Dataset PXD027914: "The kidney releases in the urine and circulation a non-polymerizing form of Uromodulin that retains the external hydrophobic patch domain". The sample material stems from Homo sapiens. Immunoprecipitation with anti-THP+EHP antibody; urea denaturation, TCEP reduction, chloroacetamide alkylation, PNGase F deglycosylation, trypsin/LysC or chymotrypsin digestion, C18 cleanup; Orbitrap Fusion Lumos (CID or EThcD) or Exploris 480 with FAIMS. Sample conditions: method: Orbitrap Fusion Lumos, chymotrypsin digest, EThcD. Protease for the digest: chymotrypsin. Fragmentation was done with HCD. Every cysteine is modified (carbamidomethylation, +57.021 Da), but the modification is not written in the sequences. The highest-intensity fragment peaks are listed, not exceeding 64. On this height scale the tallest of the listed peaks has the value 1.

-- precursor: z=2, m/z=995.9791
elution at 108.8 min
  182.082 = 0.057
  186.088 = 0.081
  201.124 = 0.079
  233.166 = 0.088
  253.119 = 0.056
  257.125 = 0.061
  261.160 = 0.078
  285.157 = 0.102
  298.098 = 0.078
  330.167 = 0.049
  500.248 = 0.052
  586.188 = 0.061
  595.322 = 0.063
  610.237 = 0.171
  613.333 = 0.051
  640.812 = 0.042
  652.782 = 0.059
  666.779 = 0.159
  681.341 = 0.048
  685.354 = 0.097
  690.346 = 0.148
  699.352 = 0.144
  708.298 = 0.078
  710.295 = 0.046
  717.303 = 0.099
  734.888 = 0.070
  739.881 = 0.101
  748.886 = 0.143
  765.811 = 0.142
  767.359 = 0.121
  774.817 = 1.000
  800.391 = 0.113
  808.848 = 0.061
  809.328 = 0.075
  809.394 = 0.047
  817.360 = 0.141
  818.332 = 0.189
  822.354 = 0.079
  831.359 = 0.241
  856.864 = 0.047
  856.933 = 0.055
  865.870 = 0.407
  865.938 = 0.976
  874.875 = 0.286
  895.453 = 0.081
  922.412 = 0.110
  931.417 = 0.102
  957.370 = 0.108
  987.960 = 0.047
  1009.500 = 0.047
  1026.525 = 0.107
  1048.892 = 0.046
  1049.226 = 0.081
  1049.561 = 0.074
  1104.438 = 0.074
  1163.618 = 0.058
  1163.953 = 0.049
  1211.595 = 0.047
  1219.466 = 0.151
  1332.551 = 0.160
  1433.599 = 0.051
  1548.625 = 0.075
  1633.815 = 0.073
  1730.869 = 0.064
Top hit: NGINTLGENIADNGGLGQAY [highly likely, 90%]
PTMs: none; Calculated monoisotopic mass: 1989.9392 Da; Precursor mass error: +2.2 ppm; Cleavages seen: 6 of 19; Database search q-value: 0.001; Precursor neutral mass: 1989.944 Da; Residues the ladder does not order: N1-I3, N4-T5, G7-I10, A11-Q18
Identified fragments:
* 182.082 = y1
* 253.119 = y2
* 285.157 = b3
* 500.248 = b5
* 595.322 = b6-H2O
* 613.333 = b6
* 1009.500 = b10-NH3
* 1026.525 = b10